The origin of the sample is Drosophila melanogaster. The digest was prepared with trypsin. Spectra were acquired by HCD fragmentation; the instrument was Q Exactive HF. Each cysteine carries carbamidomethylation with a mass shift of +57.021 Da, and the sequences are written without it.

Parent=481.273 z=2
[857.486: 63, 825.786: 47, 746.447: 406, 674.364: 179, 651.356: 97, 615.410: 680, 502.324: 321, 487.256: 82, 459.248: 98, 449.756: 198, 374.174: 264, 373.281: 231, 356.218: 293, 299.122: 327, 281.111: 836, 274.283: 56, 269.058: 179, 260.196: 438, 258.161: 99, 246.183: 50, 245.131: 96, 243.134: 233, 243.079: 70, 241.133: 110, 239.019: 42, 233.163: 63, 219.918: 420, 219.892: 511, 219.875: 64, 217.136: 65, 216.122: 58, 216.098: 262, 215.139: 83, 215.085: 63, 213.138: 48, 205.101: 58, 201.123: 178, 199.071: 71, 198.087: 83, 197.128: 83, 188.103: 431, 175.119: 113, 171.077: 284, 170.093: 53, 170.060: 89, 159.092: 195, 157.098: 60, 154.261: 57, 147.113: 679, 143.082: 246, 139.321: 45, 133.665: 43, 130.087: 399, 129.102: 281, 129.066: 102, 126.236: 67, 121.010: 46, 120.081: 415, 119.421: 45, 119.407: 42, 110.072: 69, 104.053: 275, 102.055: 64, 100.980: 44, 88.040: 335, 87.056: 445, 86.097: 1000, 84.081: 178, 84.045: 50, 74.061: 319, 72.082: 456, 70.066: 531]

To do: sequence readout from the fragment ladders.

The neutral mass of the precursor (m/z 481.273, 2+) is 960.531 Da.

y ions: C-terminus first, starting mass water plus a proton (19.018):
y1 147.113: +128.095 = K
y2 260.196: +113.083 = L/I
y3 373.281: +113.085 = L/I
y4 502.324: +129.043 = E
y5 615.410: +113.086 = L/I
y6 746.447: +131.037 = M
Whole peptide (MH+) minus the last y ion: 215.09 = a gap, perhaps N + T, or Q + S

Combined: (215.09 Da)MLELLK. These steps give only the mass of each gap. Mass does not tell L from I, so L stands for either.

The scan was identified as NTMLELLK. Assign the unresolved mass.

215.09 = NT (calculated 215.091)
Calculated mass 960.531 Da; observed 960.531 Da.

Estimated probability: 99%
Labelled peaks:
- 74.061: immonium T
- 84.045: immonium E-H2O
- 84.081: immonium K-NH3
- 86.097: immonium L/I
- 87.056: a1
- 102.055: immonium E
- 104.053: immonium M
- 129.102: y1-H2O
- 130.087: y1-NH3
- 147.113: y1
- 188.103: a2
- 198.087: b2-H2O
- 199.071: b2-NH3
- 216.098: b2
- 260.196: y2
- 356.218: LEL internal
- 373.281: y3
- 374.174: MLE internal
- 487.256: MLEL internal
- 502.324: y4
- 615.410: y5
- 746.447: y6